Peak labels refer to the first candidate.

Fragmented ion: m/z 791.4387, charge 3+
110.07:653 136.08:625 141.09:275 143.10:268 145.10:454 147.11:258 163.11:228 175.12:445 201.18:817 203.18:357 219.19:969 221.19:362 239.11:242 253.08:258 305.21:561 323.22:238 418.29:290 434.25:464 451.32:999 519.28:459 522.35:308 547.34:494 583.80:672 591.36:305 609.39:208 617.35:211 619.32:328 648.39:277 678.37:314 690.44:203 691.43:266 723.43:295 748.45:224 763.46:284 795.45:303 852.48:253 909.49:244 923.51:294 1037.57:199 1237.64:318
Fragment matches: 451.32 -> y1 +K[iTRAQ8plex] | 522.35 -> y2 +A | 609.39 -> y3 +S | 723.43 -> y4 +N | 852.48 -> y5 +E | 923.51 -> y6 +A | 434.25 -> b1 +[iTRAQ8plex]-E | 547.34 -> b2 +I | 648.39 -> b3 +T | 795.45 -> b4 +F | 909.49 -> b5 +N | 1037.57 -> b6 +Q | 1237.64 -> b8 +EA
Proposed peptide: [iTRAQ8plex]-EITFNQEAVLAENSAK[iTRAQ8plex]
Probability correct: 99%
Chemical formula: C90[13C]14H170N26[15N]2O34
Monoisotopic mass: 2371.2845 Da
Precursor error: +4.1 ppm
Share of listed intensity explained: 31%
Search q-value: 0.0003
Organism: Penaeus vannamei

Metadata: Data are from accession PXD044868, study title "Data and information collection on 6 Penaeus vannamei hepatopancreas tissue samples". Sample source (organism): Penaeus vannamei. The sample: material: hepatopancreas; treatment: white spot syndrome virus infection; time: 12 h post infection. The protein sample was treated with trypsin for digestion. Instrument for these spectra: Q Exactive HF.